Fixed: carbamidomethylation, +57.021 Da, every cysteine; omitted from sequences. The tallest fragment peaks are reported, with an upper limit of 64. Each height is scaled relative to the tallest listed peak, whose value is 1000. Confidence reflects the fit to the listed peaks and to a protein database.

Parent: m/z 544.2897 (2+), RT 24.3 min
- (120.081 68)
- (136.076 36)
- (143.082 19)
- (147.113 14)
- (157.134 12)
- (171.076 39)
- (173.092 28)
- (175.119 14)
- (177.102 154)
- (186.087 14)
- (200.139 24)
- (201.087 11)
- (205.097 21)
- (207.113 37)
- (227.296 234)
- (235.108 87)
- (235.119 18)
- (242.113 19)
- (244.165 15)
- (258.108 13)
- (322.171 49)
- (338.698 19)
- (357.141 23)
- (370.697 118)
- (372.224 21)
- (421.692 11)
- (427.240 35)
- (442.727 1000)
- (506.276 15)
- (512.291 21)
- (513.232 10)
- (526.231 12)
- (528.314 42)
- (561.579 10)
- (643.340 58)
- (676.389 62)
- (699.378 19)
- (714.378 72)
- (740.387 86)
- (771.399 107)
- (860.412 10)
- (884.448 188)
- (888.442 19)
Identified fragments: 175.119 (y1 +R) | 506.276 (y4 +AIM(+15.99)) | 643.340 (y5 +H) | 322.171 (y5(2+)) | 740.387 (y6 +P) | 370.697 (y6(2+)) | 427.240 (y7(2+) +L) | 235.108 (b2 +YA) | 676.389 (y6-64) | 338.698 (y6-64(2+)) | 207.113 (a2) | 512.291 (p-64(2+)) | 136.076 (Y immonium)
Possible identities:
1) YALPHAIM(+15.99)R, near certain
Backbone bonds with an ion: 5 of 8
Peptide ends: one end was not made by the enzyme

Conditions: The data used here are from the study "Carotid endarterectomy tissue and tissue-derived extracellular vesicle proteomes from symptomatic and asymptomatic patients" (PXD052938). Organism(s): Homo sapiens. For digestion, trypsin was used. These are HCD spectra acquired on Orbitrap Exploris 480.